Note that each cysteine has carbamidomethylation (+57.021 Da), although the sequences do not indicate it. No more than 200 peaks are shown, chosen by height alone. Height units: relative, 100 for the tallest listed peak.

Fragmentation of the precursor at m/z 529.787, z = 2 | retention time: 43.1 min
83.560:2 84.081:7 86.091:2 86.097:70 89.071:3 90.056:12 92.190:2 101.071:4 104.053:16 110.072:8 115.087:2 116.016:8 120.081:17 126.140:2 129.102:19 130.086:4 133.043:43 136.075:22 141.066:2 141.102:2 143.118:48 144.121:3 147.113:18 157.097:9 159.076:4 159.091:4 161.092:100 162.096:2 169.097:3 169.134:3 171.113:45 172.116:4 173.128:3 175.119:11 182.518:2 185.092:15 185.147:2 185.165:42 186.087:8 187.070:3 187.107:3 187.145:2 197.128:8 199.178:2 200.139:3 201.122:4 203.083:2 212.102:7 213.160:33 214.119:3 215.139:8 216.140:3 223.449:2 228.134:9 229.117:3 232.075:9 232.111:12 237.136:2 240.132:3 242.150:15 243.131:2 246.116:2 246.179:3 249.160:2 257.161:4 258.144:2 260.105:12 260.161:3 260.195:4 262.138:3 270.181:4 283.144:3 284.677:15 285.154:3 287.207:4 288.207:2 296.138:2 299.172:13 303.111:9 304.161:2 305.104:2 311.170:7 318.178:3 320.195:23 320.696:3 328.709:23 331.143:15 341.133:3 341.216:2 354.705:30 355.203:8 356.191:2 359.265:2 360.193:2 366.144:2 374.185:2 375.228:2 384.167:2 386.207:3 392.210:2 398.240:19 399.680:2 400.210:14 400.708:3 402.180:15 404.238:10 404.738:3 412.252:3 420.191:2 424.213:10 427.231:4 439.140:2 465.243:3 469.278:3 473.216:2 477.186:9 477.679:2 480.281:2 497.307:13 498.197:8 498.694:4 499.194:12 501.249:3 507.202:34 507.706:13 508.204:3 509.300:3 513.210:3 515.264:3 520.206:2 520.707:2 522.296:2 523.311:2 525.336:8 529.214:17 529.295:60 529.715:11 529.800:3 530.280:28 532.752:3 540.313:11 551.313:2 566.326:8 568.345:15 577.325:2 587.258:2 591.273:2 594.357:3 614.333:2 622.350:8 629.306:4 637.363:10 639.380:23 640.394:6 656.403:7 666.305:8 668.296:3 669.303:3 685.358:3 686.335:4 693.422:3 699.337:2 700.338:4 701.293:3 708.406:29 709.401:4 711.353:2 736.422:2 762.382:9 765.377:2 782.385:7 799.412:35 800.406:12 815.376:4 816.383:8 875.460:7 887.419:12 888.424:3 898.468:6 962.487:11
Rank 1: VLGQVAACVAA (very strong, 99%)
Mods: only the fixed ones
Theoretical neutral mass: 1057.5590 Da
Share of listed intensity explained: 32%
Cleavages seen: 9 of 10
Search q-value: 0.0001
Taxon: Psylliodes chrysocephalus
Order not shown by the fragments: V1-L2
Matched peaks:
90.056 → y1
161.092 → y2
260.161 → y3
420.191 → y4
213.160 → b2
270.181 → b3
398.240 → b4
497.307 → b5
568.345 → b6
639.380 → b7
799.412 → b8
242.150 → y3-H2O
402.180 → y4-H2O
480.281 → b5-NH3
551.313 → b6-NH3
622.350 → b7-NH3
782.385 → b8-NH3
185.165 → a2
285.154 → int(GQV)
299.172 → int(LGQ)
303.111 → int(AAC)
331.143 → int(ACV)
356.191 → int(GQVA)
86.097 → imm L/I
101.071 → imm Q
133.043 → imm C(cam)
162.096 → y2+i
Probably mixed in: SKVPLPAMVDEFQK, charge 3, m/z 530.29; its peaks: y1 147.113, b4 412.252, b5 525.336, y5 666.305, y6 765.377

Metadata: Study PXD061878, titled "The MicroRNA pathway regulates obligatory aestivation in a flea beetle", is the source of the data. The sample material stems from Psylliodes chrysocephalus. Experimental condition: material: whole body, adult females (pool of 4). Cleaved with trypsin. Recorded with HCD fragmentation (instrument: Q Exactive).